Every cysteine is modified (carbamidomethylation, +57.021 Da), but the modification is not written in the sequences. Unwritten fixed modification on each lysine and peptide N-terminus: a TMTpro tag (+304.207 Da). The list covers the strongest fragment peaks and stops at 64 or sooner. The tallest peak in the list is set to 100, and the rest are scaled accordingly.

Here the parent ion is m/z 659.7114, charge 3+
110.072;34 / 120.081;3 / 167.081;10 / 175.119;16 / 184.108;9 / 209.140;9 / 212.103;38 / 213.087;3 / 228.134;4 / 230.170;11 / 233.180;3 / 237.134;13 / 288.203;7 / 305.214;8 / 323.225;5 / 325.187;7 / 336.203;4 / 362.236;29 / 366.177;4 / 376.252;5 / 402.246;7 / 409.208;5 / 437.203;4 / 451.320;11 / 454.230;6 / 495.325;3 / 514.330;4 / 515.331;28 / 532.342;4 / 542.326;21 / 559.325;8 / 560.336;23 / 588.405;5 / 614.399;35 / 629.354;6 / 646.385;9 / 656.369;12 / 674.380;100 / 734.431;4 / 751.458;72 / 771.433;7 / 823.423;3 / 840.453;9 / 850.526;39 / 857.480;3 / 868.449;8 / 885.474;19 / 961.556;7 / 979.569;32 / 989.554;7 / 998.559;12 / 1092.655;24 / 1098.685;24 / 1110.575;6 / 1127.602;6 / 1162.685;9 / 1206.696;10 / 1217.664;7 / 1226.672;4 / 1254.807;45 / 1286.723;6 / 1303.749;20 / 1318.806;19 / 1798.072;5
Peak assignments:
* 674.380 = b4
* 751.458 = y6
* 850.526 = y7
* 212.103 = internal NP
* 614.399 = y5
* 110.072 = imm. H
* 979.569 = y8
* 362.236 = b1
* 515.331 = y4
* 1092.655 = y9
* 560.336 = b3
* 542.326 = b3-H2O
* 1303.749 = y11
* 885.474 = b6
* 175.119 = y1
* 237.134 = internal VH
* 656.369 = b4-H2O
* 998.559 = b7
* 1206.696 = y10
* 209.140 = internal VH-CO
* 184.108 = internal NP-CO
* 646.385 = a4
* 868.449 = b6-NH3
* 305.214 = cleaved tag
* 961.556 = y8-H2O
* 402.246 = y3
* 325.187 = internal PNL
* 288.203 = y2
* 771.433 = b5
* 454.230 = internal PNLE
* 1286.723 = y11-NH3
* 1110.575 = b8-NH3
* 1127.602 = b8
* 734.431 = y6-NH3
* 228.134 = internal NL
* 532.342 = a3
* 336.203 = internal VHV
* 1226.672 = b9
* 366.177 = internal EVH
* 857.480 = a6
Interpretation: GPTNPNLEVHVLNLR [99%]
Chemical formula: C81[13C]7H146N24[15N]2O25 | Theoretical neutral mass: 1976.1128 Da | Intensity explained: 77% | Protein: Endoglin (ENG, A0A9F2R3E2) | Taxon: Python bivittatus | Precursor neutral mass: 1976.112 Da | Residues the ladder does not order: P2-T3

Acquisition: The analysed material came from Python bivittatus. Sample conditions: material: heart ventricle tissue; mixed: pooled feeding timepoints (TMT multiplex). The digest was prepared with trypsin. Recorded on Q Exactive HF-X. The peak lists were processed by MaxQuant, which moves fragments of known charge to their 1+ m/z.